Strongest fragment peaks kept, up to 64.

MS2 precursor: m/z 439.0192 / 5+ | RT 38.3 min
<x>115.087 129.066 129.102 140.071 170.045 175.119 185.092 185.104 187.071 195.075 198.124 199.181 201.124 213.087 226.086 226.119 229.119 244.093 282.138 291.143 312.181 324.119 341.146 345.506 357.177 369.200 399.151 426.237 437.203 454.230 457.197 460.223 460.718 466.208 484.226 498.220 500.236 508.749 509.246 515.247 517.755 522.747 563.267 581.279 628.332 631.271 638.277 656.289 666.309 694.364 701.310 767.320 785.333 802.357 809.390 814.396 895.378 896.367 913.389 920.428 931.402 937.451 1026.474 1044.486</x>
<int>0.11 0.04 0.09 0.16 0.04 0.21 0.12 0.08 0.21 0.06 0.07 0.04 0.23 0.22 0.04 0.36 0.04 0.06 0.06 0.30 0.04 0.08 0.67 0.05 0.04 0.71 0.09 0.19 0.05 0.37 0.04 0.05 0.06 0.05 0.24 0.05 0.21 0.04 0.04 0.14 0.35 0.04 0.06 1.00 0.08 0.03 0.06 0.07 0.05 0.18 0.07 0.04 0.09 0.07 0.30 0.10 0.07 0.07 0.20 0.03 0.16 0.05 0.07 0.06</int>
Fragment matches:
175.119: y1
312.181: y2
369.200: y3
185.104: y3^2
484.226: y4
581.279: y5
291.143: y5^2
694.364: y6
809.390: y7
937.451: y8
517.755: y9^2
345.506: y9^3
931.402: b8
466.208: b8^2
1044.486: b9
522.747: b9^2
563.267: y5-18
282.138: y5-18^2
920.428: y8-17
460.223: y8-18^2
460.718: y8-17^2
508.749: y9-18^2
509.246: y9-17^2
213.087: b2-18
399.151: b4-18
656.289: b6-18
785.333: b7-18
913.389: b8-18
457.197: b8-18^2
1026.474: b9-18
187.071: int GE
198.124: int PQ-28
201.124: int DI-28
226.119: int PQ
229.119: int DI
244.093: int QD
341.146: int PQD
357.177: int QDI
454.230: int IPQD
500.236: int EEQL
515.247: int KEEQ
666.309: int PQDIPD
Match: ETGEKEEQLIPQDIPDGHR, probability 0.99
Molecular formula: C92H147N27O35; Error: +2.0 ppm; Share of listed intensity explained: 82%; Protein's organism: Homo sapiens; Measured neutral mass: 2190.060 Da

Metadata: The analysed material came from Homo sapiens. The peptides come from proteins digested with trypsin. Fragmentation by HCD.